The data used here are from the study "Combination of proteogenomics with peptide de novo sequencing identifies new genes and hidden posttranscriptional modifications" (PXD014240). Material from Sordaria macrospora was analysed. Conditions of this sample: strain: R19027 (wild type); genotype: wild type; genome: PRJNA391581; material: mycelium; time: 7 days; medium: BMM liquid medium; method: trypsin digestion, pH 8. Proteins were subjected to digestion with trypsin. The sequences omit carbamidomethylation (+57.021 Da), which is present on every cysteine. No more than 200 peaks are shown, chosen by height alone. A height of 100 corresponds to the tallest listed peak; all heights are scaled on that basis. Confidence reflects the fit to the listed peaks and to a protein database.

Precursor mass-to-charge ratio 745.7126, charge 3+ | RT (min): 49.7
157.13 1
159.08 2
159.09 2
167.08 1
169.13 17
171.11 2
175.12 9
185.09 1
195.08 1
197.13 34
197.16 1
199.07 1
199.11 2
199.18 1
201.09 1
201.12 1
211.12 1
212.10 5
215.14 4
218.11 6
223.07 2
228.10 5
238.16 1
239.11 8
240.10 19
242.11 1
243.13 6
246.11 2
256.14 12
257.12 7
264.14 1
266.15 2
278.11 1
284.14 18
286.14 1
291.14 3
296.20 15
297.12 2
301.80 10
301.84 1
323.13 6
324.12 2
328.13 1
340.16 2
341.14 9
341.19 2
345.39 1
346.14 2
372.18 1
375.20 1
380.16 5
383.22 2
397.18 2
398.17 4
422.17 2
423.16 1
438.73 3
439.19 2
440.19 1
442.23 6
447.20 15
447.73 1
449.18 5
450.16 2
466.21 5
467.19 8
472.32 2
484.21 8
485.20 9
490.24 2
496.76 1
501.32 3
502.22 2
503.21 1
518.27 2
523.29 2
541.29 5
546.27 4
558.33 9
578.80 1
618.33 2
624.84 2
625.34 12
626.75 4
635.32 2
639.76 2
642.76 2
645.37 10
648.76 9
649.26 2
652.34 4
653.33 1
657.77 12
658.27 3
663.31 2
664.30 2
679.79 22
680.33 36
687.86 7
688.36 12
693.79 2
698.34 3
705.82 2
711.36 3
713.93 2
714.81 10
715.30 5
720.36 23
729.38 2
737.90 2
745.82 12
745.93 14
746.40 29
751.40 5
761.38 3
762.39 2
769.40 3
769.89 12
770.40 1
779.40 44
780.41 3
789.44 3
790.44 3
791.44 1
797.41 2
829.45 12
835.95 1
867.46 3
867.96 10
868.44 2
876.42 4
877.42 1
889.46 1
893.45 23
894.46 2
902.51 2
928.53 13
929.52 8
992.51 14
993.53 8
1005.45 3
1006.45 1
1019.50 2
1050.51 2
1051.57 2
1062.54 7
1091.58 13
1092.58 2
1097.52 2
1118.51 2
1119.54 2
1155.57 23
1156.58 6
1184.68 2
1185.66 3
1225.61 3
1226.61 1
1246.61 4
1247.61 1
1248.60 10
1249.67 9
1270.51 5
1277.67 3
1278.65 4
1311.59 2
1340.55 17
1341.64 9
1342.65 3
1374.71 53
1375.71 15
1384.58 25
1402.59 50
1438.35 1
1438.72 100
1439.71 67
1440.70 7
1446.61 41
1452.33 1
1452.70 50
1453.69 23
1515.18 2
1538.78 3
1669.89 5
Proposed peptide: QQTGSPVVPWYVM[Oxidation]TSGPTRK (0.99)
Chemical formula: C99H155N27O30S
Theoretical neutral mass: 2234.1154 Da
Cleavages seen: 11 of 19
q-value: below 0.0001
Residues whose order the peaks leave open: T3-S5, P6-V7, M13-T14, P17-K20
Fragment assignments: 1438.72 y12 | 1439.71 y12 iso1 | 1374.71 y12-CH4SO | 779.40 b8-H2O | 680.33 b7-H2O | 1155.57 y10 | 893.45 y8 | 240.10 b2-NH3 | 1375.71 y12-CH4SO iso1 | 296.20 int PVV | 447.20 int PWY | 992.51 y9 | 1091.58 y10-CH4SO | 829.45 y8-CH4SO | 645.37 y6 | 341.14 b3-NH3 | 558.33 y5 | 1341.64 y11 | 485.20 b5-NH3 | 239.11 b2-H2O | 484.21 b5-H2O | 257.12 b2 | 1062.54 b10-H2O | 1156.58 y10 iso1 | 1669.89 y15-CH4SO | 228.10 int TGS-H2O | 876.42 y8-NH3 | 546.27 int VPWY | 398.17 b4-NH3 | 780.41 b8-H2O iso1 | 769.40 y13^2+ | 1225.61 b11-H2O | 711.36 y12-NH3^2+ | 698.34 b7 | 501.32 y4 | 1342.65 y11 iso1 | 867.46 y15^2+ | 1277.67 y11-CH4SO | 797.41 b8 | 894.46 y8 iso1 | 246.11 int TGS | 729.38 y7-NH3 | 340.16 b3-H2O | 1092.58 y10-CH4SO iso1 | 502.22 b5 | 159.09 immonium W | 397.18 b4-H2O | 496.76 y9^2+ | 877.42 y8-NH3 iso1 | 242.11 int GSP | 1226.61 b11-H2O iso1